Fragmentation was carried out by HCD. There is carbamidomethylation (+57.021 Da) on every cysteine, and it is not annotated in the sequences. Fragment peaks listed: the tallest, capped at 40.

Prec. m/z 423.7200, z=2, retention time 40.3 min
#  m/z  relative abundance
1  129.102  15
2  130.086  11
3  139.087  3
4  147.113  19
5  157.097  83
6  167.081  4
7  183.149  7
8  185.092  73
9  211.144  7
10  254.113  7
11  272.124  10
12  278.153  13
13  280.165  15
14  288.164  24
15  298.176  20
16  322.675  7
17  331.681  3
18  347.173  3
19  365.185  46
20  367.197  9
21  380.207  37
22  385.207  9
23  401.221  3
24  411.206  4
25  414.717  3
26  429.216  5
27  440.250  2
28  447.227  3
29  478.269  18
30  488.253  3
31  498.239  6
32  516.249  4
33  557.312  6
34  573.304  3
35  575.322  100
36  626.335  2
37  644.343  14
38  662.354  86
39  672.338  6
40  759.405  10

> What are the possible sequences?
SPSPLSMK (90%)

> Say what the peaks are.
- y1-H2O, 129.102
- y1-NH3, 130.086
- y1, 147.113
- a2, 157.097
- b2-H2O, 167.081
- int(PL-CO), 183.149
- b2, 185.092
- int(PL), 211.144
- b3-H2O, 254.113
- b3, 272.124
- y2, 278.153
- int(SPL-H2O), 280.165
- y5++, 288.164
- int(SPL), 298.176
- y6-H2O++, 322.675
- y6++, 331.681
- y3-H2O, 347.173
- y3, 365.185
- y7++, 380.207
- int(SPLS), 385.207
- parent-H2O++, 414.717
- int(PLSM), 429.216
- y4, 478.269
- y5-H2O, 557.312
- y5, 575.322
- y6-H2O, 644.343
- y6, 662.354
- y7, 759.405

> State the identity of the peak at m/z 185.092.
The ion at m/z 185.092 is b2, corresponding to the first 2 residues (SP), charge 1+.